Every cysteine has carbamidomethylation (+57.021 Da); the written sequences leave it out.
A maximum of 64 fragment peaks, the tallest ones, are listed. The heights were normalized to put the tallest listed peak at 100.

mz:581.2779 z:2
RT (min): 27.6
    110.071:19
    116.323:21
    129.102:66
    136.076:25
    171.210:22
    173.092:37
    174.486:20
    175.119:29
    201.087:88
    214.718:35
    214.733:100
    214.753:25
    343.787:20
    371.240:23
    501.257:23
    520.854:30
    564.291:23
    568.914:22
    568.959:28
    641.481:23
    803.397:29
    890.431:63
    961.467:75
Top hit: AEASSNDIAGAR
Conf.: 0.90
Molecular formula: C45H76N16O20
Calculated mass: 1160.5422 Da
Explained intensity: 38%
Cleavages seen: 4 of 11
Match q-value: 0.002
From protein: Protein capicua homolog (Cic, Q924A2)
Protein's organism: Mus musculus
Neutral mass: 1160.541 Da
Annotation: 173.092 = a2, 175.119 = y1, 201.087 = b2, 803.397 = y8, 890.431 = y9, 961.467 = y10

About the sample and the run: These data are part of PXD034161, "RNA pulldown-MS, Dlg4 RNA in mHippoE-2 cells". Derived from Mus musculus. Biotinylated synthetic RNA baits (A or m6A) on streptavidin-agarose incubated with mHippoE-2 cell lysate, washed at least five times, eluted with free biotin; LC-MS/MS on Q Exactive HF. Enzymatic digestion was performed using trypsin. Which instrument? Q Exactive HF.